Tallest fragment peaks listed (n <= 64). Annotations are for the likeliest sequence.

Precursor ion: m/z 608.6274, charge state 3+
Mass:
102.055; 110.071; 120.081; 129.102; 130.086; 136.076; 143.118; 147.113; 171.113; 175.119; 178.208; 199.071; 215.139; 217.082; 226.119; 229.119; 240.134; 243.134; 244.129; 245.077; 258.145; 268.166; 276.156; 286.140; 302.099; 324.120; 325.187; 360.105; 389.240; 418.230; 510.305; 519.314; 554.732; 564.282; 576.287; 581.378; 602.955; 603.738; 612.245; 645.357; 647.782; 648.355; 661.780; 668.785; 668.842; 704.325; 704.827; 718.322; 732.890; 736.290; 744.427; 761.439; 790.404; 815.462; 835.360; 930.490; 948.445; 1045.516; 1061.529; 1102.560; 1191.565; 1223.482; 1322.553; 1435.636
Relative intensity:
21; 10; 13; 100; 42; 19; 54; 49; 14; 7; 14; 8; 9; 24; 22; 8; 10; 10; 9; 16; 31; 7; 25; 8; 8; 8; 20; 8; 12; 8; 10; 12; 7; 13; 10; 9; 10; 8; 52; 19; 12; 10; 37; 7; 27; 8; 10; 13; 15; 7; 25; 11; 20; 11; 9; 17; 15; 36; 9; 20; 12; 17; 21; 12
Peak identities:
immonium E: 102.055
y1-H2O: 129.102
y1-NH3: 130.086
immonium Y: 136.076
y1: 147.113
int LE-CO: 215.139
a2: 217.082
int LE: 243.134
int DK: 244.129
b2: 245.077
y2-H2O: 258.145
y2: 276.156
b3: 360.105
y3: 389.240
b9^2: 554.732
parent-NH3^3: 602.955
b10-NH3^2: 603.738
b10^2: 612.245
b11^2: 661.780
y11^2: 668.842
b12^2: 718.322
y12^2: 732.890
y13^2: 790.404
b10: 1223.482
b11: 1322.553
b12: 1435.636
Candidate peptides: {"N[+0.9840]EDKGDRYEDVLLEK": "99%"}
Modifications: deamidation on N1; Calculated monoisotopic mass: 1822.8585 Da; Share of listed intensity explained: 55%; Precursor neutral mass: 1822.860 Da

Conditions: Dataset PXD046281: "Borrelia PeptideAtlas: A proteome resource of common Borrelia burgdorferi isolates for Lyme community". Organism: Borreliella burgdorferi. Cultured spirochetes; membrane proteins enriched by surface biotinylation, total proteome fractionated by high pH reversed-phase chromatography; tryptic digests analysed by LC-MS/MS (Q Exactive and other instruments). The sample: run type: fraction series; strain: B31-5A4; extract: total proteome, high pH reversed-phase fractionation; fraction: fraction 7.